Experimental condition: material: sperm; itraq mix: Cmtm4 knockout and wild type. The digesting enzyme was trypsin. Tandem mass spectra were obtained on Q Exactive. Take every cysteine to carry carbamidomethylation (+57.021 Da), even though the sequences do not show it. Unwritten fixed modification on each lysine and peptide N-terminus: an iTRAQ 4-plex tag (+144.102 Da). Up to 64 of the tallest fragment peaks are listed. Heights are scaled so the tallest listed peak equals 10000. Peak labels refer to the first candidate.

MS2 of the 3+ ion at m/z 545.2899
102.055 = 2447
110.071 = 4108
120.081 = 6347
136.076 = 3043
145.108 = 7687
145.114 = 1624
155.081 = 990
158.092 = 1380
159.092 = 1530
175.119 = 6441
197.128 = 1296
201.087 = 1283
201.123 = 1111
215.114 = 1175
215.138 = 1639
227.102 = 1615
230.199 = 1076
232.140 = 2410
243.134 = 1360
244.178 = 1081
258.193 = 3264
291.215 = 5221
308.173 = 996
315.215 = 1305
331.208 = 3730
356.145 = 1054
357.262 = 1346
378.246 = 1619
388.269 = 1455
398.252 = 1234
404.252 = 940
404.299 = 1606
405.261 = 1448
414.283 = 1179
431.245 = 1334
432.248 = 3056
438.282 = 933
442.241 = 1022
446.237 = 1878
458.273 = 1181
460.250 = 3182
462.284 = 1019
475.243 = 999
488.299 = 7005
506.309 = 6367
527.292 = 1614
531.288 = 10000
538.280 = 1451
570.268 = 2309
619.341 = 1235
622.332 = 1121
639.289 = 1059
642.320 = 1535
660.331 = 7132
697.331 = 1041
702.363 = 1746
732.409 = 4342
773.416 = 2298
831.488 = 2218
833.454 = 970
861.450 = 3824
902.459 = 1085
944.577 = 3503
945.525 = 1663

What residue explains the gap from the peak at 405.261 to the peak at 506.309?
Observed difference: 101.048. Matching residue: threonine (T). Residue mass: 101.048.

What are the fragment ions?
531.288  y5+
145.108  whole tag
660.331  y6+
488.299  b3-H2O+
175.119  y1+
506.309  b3+
120.081  Imm-F
732.409  b5+
861.450  b6+
331.208  y3+
258.193  b1+
460.250  y4+
102.055  Imm-E
232.140  y2+
773.416  y7+
215.138  internal EL-CO
227.102  internal PE
642.320  y6-H2O+
405.261  b2+
158.092  y1-NH3+
243.134  internal EL
201.087  internal EA
215.114  y2-NH3+
902.459  y8+
230.199  a1+
356.145  internal PEE
442.241  y4-H2O+
833.454  a6+

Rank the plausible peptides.
#1 IFTPEELEAEVGR | confident

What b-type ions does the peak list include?
b1, b2, b3, b5 and b6.

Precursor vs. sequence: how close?
m/z calculated: 545.2900. Resulting error: -0.1 ppm.

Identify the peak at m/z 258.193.
At m/z 258.193 the ion is b1+, which denotes the first residue (I), charge 1+.

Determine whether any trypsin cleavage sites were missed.
Count: 0.